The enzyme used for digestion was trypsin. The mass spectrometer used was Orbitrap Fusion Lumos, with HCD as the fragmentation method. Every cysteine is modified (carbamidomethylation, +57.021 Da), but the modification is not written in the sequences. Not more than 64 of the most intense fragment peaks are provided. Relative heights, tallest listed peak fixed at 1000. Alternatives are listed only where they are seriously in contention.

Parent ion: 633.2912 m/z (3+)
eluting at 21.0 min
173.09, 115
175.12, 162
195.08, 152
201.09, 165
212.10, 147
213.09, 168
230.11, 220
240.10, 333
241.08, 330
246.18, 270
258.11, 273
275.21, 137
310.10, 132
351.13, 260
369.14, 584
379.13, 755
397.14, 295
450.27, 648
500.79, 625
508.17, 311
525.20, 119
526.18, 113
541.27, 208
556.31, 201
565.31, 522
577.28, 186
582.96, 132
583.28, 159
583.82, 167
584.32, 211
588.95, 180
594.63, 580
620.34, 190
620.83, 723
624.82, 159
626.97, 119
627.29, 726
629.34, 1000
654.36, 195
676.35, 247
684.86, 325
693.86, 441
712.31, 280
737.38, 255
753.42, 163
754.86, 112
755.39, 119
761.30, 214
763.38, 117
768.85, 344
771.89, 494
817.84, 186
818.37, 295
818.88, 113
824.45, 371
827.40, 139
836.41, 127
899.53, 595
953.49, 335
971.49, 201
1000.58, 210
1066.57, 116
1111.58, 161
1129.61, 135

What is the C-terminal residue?
K (lysine).

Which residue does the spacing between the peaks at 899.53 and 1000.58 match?
Spacing 101.05 -> threonine (T), residue mass 101.05.

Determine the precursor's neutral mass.
First m/z − 1.00728, then × 3: 1896.852 Da.

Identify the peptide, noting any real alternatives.
QES(+79.97)SEQETPTRGELVK [probable]

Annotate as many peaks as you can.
[(246.18, "y2"), (899.53, "y8"), (450.27, "y8++"), (1000.58, "y9"), (500.79, "y9++"), (565.31, "y10++"), (629.34, "y11++"), (693.86, "y12++"), (737.38, "y13++"), (258.11, "b2"), (556.31, "y10-H2O++"), (620.34, "y11-H2O++"), (620.83, "y11-NH3++"), (684.86, "y12-H2O++"), (771.89, "y14-H3PO4++"), (836.41, "y15-H3PO4++"), (240.10, "b2-H2O"), (241.08, "b2-NH3"), (761.30, "b13-H2O++"), (817.84, "b14-H2O++"), (827.40, "b15-H3PO4++"), (230.11, "a2"), (627.29, "precursor-H2O+++"), (541.27, "int PTRGE"), (654.36, "int PTRGEL")]

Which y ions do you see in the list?
y2, y8, y9, y10, y11, y12 and y13.

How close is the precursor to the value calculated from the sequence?
The deviation from the calculated m/z of 633.2895 is +2.7 ppm.